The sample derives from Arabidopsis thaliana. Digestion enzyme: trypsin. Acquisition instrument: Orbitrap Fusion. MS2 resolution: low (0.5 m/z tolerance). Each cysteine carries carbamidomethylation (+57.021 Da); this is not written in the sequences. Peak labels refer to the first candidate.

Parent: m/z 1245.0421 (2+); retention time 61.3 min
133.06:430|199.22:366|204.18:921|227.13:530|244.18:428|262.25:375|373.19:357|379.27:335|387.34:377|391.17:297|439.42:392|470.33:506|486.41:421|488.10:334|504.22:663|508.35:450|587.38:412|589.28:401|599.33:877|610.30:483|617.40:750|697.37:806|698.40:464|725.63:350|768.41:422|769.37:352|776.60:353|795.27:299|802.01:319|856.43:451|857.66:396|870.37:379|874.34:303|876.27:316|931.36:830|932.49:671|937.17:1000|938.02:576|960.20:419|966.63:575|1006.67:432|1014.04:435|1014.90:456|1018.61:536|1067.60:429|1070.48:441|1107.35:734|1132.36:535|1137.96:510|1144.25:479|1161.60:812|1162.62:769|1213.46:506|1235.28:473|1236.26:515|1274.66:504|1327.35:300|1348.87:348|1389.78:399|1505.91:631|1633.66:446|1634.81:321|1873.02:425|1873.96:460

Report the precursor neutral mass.
Mass (neutral) 2488.070 Da, computed as (m/z − 1.00728) × 2.

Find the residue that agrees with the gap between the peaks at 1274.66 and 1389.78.
Observed 115.12, residue mass 115.03, matched to aspartate (D).

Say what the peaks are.
ion	m/z
y5+	610.30
y6+	697.37
y7+	768.41
y8+	931.36
y10+	1161.60
y11+	1274.66
y12+	1389.78
y14+	1633.66
y17+	1873.02
y17++	937.17
b2+	227.13
b3+	387.34
b5+	617.40
b8+	856.43
b4-H2O+	470.33
b5-H2O+	599.33
a2+	199.22
precursor-H2O++	1236.26
y6+ isotope	698.40
y14+ isotope	1634.81
y17+ isotope	1873.96

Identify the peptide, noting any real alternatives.
LICTEPAAEDDITEYASSCSTR
ID confidence: 99%

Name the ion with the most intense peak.
m/z 937.17, ion y17++, the last 17 residues (PAAEDDITEYASSCSTR), charge 2+.

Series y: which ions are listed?
y5, y6, y7, y8, y10, y11, y12, y14 and y17.